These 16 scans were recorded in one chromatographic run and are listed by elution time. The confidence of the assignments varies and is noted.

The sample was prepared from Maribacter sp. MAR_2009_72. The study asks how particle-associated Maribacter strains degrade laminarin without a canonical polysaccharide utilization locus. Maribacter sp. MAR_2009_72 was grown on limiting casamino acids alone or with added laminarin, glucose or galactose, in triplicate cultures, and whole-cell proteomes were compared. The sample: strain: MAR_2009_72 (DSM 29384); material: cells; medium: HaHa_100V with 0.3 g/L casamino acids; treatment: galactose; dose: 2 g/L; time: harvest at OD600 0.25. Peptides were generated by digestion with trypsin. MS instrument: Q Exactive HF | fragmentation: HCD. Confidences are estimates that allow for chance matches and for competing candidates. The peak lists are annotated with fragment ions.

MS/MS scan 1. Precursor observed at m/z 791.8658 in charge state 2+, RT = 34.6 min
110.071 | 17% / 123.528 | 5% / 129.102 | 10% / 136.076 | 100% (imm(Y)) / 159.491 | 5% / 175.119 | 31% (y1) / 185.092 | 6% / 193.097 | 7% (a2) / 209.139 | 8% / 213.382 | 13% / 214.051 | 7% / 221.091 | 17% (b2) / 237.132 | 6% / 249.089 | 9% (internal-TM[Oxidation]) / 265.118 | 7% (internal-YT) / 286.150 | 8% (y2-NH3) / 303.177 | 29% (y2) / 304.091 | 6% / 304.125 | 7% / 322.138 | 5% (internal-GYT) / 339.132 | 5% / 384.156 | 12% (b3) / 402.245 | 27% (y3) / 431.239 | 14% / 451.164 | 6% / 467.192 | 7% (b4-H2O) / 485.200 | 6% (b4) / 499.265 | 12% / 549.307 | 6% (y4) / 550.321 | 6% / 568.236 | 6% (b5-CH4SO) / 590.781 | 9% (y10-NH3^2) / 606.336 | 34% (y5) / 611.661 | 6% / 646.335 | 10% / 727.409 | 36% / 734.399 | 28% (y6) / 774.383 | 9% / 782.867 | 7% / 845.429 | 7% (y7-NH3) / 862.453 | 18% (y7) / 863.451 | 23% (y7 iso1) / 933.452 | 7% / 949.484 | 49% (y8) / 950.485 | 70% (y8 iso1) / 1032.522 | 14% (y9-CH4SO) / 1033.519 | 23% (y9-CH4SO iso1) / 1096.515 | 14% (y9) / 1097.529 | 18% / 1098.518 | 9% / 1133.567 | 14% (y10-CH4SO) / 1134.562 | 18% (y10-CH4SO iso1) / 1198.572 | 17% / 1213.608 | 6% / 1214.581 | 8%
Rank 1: YGYTM[Oxidation]SQQGFVQR at M+2 99%

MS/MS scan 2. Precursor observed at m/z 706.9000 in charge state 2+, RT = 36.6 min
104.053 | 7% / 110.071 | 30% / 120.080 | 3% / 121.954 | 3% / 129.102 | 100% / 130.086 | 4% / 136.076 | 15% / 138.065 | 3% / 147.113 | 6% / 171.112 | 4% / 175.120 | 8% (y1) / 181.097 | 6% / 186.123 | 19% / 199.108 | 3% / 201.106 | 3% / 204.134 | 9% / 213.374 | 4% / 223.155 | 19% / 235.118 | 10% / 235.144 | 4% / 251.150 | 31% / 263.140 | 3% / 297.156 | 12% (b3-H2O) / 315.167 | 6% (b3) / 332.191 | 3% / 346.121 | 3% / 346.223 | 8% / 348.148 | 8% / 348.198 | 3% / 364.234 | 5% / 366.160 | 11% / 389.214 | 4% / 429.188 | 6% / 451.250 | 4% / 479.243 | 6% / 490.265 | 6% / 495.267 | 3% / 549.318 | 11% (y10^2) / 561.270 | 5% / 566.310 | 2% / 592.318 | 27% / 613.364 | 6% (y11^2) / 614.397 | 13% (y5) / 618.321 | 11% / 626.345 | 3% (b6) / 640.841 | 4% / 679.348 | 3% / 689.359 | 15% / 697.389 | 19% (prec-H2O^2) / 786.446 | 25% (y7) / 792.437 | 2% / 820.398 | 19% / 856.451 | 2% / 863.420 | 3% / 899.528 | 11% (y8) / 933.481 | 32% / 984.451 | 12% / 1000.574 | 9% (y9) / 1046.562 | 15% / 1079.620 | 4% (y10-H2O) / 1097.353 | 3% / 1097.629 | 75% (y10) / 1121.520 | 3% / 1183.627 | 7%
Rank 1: EGKPTIGDNVIIR at M+1 99%

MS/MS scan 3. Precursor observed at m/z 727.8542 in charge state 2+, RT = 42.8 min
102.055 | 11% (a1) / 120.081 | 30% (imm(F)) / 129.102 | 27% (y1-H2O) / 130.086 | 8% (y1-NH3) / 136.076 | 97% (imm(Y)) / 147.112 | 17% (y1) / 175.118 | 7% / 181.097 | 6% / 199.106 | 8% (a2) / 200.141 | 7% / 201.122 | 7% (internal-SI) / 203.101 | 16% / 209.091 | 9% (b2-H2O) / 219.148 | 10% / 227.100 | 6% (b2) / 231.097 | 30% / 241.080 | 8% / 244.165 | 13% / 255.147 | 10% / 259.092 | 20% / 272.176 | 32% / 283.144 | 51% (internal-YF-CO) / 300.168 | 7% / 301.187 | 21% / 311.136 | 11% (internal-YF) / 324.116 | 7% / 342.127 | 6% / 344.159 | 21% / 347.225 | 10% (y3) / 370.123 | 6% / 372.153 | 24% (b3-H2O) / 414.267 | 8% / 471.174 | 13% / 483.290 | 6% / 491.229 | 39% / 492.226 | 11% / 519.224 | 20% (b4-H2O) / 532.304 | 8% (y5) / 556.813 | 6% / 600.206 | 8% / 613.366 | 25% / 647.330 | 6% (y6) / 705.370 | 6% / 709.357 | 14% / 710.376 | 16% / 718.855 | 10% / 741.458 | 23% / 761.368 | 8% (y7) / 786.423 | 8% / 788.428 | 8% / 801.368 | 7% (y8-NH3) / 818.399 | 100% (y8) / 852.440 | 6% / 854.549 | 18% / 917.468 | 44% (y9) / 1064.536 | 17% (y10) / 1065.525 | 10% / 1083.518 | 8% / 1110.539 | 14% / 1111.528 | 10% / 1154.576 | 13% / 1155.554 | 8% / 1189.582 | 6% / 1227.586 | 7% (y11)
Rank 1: EPYFVGNDNASIK at M+1 99%

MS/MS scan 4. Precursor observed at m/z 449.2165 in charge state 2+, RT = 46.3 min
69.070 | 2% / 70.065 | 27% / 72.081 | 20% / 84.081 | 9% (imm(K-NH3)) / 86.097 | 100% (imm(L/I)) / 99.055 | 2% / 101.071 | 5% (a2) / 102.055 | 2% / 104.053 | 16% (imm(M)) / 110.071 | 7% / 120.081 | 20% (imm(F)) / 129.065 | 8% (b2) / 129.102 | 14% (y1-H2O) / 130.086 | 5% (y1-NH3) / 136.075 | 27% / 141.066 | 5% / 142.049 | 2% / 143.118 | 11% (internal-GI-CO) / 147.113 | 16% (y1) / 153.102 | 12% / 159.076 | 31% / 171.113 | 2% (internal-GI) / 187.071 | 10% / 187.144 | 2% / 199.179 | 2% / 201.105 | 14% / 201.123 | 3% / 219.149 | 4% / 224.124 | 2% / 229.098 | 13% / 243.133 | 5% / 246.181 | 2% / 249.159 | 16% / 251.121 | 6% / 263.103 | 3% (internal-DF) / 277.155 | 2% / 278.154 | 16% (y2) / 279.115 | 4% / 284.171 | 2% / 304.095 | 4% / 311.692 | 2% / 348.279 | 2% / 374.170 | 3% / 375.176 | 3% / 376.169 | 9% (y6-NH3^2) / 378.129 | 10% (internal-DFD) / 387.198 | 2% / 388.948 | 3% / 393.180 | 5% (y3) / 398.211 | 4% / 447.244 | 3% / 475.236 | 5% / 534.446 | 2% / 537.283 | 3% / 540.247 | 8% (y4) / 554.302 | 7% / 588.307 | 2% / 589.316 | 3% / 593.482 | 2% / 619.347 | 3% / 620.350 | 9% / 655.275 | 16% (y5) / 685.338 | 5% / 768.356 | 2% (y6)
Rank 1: AGIDFDMK at M+1 99%

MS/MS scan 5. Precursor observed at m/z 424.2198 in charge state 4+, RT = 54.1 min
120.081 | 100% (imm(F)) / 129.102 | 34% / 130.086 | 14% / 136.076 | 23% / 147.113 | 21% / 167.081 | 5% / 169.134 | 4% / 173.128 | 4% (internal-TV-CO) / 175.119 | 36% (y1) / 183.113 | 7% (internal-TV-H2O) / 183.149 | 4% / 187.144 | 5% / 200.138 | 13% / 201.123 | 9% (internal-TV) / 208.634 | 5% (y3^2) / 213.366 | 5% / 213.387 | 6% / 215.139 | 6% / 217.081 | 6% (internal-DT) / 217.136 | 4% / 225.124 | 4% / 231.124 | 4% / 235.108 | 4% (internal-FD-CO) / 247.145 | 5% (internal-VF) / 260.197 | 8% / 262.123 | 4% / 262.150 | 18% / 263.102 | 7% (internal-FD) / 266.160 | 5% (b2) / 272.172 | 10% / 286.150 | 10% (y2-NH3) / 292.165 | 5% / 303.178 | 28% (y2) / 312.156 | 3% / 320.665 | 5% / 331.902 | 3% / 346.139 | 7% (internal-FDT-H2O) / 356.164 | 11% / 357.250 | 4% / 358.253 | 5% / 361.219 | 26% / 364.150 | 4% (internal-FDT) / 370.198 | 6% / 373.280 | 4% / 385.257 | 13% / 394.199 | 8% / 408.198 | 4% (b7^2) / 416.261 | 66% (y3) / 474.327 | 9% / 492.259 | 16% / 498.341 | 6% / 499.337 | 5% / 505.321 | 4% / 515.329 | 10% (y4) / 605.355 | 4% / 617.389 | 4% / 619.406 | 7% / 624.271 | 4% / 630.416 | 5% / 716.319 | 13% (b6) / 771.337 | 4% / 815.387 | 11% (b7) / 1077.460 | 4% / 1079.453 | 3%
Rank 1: KHFGDMVFDTVIQR at M+1 99%

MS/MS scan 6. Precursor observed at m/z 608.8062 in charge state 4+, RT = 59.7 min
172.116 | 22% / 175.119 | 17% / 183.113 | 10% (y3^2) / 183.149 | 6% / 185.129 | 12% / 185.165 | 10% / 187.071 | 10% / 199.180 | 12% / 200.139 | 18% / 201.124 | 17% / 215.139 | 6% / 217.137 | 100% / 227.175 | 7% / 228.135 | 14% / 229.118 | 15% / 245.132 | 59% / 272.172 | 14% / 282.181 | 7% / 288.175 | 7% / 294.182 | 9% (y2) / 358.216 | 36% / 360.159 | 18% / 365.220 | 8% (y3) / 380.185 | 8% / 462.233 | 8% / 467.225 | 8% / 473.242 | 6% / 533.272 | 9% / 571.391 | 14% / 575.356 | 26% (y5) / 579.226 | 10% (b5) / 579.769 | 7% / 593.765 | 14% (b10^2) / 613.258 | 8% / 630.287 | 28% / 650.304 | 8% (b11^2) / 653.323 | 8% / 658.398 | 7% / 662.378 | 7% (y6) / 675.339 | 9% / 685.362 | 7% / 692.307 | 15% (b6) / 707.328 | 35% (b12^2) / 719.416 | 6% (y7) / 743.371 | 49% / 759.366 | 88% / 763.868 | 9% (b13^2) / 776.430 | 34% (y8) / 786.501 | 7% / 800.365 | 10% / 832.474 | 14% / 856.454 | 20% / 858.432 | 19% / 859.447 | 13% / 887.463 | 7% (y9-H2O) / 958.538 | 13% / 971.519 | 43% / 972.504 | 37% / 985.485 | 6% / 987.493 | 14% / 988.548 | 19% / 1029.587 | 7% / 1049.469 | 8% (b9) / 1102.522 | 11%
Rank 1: KGDMM[Oxidation]LIEDHINLQ[Deamidated]GGSPLAFK at M+1 50%; else KGDMM[Oxidation]LIEDHINLQGGSPLAFK at M+2 20%; else KGDM[Oxidation]MLIEDHINLQGGSPLAFK at M+2 15%

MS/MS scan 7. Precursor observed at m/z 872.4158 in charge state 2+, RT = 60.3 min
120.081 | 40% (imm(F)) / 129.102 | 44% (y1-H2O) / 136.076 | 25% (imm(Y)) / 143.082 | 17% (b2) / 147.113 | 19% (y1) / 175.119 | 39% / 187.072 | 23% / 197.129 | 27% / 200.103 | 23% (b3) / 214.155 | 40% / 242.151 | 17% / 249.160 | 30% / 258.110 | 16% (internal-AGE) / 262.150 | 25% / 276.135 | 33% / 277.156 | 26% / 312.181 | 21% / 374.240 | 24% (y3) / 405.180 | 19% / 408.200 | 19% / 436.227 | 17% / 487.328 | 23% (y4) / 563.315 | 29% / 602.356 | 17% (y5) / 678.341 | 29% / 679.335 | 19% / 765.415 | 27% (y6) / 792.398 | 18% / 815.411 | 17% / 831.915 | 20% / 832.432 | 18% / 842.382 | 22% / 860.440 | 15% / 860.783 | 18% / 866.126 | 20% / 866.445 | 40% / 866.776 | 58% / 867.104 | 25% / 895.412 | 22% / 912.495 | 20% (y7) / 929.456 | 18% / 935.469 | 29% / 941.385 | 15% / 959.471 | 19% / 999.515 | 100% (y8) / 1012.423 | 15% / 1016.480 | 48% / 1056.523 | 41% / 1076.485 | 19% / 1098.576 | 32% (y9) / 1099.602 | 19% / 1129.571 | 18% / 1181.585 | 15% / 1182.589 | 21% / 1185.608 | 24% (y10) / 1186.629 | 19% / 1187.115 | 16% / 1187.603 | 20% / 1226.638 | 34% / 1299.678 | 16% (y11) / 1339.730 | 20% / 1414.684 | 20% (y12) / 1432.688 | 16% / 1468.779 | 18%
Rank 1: AAGEDNSVSFYDLNLK at M+1 99%

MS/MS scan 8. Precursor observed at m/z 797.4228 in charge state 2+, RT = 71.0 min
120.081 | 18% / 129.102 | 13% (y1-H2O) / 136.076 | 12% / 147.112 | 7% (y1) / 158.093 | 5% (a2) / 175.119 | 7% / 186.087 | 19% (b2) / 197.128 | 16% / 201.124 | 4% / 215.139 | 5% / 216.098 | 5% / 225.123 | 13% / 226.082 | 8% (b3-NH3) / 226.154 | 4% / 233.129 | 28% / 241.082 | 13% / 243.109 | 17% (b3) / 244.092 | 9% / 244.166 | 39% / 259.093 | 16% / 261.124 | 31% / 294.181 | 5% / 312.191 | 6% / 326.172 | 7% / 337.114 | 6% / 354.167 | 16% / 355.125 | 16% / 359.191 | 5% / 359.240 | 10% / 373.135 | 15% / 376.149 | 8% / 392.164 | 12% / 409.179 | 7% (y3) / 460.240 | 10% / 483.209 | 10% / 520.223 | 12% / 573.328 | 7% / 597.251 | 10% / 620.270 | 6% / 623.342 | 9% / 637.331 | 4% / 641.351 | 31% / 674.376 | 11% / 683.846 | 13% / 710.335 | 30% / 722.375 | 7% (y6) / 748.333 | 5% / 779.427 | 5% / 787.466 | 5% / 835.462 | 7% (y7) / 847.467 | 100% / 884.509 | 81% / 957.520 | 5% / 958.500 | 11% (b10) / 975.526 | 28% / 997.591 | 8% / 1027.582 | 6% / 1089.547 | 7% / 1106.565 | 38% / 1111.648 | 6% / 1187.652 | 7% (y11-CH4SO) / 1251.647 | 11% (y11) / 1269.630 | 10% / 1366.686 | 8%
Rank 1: NAGVSSEILSLIM[Oxidation]DK at M+1 80%

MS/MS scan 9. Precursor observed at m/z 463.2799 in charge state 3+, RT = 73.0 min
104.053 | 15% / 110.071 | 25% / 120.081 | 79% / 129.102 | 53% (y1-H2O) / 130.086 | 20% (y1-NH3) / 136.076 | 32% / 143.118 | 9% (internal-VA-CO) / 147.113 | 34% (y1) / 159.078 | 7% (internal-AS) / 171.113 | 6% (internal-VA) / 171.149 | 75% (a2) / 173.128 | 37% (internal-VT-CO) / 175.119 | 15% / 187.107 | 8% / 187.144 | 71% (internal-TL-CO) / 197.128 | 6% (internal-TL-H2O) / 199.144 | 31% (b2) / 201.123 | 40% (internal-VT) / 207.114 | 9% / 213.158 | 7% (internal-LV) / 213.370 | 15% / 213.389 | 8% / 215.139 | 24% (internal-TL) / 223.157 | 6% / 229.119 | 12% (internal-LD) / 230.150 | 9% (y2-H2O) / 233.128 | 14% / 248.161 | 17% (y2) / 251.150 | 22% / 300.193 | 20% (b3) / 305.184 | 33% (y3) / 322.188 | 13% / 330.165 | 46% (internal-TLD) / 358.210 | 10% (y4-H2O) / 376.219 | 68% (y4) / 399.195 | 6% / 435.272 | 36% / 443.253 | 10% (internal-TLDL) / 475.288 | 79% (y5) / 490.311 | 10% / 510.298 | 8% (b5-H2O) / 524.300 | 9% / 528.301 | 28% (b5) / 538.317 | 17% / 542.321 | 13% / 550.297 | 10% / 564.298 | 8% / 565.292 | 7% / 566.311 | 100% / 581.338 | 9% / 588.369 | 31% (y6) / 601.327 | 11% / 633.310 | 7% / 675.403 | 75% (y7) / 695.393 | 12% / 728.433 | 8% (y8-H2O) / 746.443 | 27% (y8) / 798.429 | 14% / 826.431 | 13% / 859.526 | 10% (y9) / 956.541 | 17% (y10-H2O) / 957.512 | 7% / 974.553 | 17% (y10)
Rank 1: VVTLDLASLVAGTK at M+1 99%

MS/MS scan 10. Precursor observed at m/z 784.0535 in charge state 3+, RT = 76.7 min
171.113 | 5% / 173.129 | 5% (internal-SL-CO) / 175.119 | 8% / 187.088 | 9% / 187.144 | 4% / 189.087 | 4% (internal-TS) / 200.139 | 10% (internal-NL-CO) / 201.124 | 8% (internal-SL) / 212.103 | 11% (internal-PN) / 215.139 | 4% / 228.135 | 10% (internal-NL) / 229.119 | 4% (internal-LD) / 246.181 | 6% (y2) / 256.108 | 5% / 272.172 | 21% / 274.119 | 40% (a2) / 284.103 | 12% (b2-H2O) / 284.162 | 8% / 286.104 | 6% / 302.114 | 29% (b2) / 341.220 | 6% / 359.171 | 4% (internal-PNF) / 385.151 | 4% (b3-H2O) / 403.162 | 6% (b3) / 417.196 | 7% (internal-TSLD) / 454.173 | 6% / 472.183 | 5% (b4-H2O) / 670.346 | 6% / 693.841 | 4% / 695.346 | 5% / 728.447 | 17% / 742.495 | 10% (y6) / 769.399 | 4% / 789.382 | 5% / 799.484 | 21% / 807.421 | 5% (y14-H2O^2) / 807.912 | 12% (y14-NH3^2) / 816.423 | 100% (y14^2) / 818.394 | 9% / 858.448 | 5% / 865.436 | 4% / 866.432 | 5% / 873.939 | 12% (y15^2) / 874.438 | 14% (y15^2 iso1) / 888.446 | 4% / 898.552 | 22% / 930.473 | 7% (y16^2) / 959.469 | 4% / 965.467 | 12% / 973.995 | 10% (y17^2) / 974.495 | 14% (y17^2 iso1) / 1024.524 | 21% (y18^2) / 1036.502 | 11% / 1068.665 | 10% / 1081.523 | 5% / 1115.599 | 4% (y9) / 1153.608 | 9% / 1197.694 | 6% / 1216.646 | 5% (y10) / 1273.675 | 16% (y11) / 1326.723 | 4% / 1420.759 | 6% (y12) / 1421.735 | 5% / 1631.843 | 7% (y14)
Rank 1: DWTSLDPNFGTEEDLRNLVK at M+1 99%

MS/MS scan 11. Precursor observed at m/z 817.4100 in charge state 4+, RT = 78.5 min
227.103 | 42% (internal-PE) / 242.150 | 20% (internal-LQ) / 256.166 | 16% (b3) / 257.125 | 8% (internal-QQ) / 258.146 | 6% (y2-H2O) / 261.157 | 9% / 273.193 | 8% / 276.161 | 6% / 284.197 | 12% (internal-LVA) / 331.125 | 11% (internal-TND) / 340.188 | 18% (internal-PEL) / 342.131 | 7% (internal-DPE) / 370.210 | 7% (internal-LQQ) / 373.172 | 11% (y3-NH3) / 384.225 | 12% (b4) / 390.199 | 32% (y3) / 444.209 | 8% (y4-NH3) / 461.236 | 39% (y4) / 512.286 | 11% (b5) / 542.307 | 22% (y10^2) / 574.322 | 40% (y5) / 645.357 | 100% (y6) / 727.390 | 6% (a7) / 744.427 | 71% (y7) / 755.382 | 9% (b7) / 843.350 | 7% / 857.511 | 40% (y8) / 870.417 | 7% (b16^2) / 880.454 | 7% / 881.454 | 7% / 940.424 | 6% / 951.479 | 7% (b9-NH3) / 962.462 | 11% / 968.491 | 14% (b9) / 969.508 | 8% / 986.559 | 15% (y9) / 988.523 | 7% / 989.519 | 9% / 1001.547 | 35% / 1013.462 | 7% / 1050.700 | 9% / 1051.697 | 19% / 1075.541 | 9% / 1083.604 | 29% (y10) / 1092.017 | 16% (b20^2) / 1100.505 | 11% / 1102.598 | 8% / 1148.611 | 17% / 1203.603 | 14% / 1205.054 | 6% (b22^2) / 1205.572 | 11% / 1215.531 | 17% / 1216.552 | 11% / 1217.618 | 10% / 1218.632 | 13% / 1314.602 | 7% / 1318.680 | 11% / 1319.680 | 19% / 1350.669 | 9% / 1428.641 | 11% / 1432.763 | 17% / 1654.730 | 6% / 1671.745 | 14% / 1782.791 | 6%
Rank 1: AALQQGWNVDSGLHDFLTNDPELVALANEK at M+1 90%

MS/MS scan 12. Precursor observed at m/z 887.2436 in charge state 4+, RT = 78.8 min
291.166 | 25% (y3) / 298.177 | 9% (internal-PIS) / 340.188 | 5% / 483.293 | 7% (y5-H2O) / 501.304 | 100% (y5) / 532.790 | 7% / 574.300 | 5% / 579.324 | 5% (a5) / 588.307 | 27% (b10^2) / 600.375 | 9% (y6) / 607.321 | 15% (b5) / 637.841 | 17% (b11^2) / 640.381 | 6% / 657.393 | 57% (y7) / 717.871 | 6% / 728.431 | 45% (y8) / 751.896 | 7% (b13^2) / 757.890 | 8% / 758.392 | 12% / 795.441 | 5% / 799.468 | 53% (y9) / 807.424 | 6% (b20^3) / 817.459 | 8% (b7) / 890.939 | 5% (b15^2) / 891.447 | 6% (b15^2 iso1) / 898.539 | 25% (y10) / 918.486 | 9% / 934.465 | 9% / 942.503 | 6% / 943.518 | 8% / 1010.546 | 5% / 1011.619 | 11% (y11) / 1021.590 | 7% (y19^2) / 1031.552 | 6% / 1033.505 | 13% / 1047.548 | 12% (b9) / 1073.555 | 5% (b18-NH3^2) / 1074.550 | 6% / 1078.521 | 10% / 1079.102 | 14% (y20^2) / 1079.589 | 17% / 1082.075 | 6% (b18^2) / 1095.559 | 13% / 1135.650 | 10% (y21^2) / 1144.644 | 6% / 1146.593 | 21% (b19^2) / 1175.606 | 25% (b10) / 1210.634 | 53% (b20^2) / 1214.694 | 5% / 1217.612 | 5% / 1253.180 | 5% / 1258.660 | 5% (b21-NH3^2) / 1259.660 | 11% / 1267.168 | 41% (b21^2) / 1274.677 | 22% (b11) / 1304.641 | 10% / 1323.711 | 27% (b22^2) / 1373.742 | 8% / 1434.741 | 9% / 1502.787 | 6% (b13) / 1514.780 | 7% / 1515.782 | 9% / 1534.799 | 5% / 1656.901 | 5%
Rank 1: IQVEHPITEQVIDYDLIREQILVAAGVPISGK at M+2 99%

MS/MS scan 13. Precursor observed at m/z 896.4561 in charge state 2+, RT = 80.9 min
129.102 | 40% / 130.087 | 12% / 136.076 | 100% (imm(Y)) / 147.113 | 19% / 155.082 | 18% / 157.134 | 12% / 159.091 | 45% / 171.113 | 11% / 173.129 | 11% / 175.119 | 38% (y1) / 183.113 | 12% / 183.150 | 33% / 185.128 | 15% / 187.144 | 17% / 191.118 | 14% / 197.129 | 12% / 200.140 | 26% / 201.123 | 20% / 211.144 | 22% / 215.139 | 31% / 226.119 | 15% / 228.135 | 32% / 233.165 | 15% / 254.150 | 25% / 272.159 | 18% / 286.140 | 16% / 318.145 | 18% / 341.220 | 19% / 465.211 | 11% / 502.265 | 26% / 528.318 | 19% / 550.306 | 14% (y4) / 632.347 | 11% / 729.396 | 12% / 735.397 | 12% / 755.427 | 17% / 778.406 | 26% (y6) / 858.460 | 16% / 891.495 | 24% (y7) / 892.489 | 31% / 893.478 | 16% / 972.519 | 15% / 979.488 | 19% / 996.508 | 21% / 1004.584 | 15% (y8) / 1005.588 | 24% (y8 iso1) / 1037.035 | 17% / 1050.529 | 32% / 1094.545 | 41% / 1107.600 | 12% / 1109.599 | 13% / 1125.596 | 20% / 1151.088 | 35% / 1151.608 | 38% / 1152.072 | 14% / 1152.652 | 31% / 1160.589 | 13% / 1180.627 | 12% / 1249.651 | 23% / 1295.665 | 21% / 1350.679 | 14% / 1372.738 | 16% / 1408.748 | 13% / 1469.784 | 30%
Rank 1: TGYPGYFLIVEDFIR at M+2 55%

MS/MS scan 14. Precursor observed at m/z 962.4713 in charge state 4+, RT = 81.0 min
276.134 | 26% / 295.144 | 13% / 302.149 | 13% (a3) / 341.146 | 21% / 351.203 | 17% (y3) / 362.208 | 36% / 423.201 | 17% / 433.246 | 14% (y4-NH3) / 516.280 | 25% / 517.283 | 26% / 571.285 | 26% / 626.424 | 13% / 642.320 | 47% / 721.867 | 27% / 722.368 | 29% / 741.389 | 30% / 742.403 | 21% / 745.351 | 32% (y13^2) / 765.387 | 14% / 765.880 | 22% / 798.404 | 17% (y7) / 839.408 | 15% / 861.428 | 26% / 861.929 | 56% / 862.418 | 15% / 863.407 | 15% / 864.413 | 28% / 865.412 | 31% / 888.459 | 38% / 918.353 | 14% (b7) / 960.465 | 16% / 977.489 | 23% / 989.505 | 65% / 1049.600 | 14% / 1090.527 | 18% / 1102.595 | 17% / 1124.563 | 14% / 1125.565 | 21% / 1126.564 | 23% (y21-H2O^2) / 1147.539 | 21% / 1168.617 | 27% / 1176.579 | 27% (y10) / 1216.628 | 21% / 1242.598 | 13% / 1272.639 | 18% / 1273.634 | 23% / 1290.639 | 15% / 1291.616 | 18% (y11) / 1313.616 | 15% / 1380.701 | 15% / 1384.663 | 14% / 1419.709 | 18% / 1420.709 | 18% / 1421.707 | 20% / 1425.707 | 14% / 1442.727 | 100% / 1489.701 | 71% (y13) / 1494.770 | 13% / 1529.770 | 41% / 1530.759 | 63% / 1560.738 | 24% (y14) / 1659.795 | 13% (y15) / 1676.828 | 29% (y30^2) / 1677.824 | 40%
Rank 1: QNSYYDFVEANPFVSPTLLVAPTDSQYNAYVGFK at M+2 85%

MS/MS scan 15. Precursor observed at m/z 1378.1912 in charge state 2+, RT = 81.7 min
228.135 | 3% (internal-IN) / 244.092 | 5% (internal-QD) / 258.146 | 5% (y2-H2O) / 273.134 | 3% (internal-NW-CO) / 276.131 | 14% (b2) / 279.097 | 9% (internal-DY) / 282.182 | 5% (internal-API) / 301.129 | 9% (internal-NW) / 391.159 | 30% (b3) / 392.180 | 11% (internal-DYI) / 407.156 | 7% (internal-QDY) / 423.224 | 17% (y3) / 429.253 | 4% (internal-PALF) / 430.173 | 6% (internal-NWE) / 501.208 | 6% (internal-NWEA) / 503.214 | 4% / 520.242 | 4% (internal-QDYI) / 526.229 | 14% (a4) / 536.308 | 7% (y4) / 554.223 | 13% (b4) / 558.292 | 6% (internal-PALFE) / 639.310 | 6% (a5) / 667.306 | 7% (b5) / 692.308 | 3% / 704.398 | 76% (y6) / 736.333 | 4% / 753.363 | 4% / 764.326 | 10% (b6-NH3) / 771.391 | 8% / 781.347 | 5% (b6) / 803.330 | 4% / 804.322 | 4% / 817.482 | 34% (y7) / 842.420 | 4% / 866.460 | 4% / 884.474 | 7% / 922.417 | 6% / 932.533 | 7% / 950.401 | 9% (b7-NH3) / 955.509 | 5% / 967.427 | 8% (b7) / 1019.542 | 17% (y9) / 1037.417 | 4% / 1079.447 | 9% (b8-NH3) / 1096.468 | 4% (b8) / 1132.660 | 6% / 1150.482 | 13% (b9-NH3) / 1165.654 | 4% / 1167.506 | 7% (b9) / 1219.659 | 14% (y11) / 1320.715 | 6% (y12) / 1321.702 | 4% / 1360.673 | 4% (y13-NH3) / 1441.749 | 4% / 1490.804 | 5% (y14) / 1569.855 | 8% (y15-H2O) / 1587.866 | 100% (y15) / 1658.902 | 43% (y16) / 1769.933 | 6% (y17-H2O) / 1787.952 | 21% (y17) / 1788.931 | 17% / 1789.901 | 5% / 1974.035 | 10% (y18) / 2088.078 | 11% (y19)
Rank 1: FQDYINWEAPIGTSLSDLPALFEK at M+1 99%

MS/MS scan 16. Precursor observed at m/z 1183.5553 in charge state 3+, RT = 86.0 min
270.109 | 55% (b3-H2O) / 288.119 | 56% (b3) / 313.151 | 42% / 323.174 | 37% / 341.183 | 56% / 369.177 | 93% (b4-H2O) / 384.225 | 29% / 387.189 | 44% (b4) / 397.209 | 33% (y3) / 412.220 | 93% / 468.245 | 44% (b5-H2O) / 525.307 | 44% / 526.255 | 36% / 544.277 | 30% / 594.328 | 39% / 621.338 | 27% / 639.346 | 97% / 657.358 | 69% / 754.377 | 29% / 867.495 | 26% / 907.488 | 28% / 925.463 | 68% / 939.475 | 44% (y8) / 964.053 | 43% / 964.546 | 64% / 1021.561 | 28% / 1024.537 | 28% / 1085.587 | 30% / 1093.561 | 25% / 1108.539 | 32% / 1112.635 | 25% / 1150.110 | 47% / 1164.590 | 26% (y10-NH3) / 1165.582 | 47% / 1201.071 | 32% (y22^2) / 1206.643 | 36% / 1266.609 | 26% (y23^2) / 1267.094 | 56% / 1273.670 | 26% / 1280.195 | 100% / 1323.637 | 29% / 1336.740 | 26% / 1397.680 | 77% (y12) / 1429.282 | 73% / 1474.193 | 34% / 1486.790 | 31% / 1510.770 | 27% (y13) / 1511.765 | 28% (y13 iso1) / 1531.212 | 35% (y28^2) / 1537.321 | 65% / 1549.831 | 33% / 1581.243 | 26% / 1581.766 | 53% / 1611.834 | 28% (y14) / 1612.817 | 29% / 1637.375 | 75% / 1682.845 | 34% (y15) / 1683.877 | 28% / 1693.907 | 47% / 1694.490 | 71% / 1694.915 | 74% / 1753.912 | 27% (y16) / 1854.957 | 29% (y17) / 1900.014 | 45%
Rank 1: EGTVVDADDLMADMTQTAATISEELGKLEDYSK at M+2 55%; else EGTVVDADDLMADMTQ[Deamidated]TAATISEELGKLEDYSK at M+1 35%
The 1 Da shift has two readings: isotope or deamidation.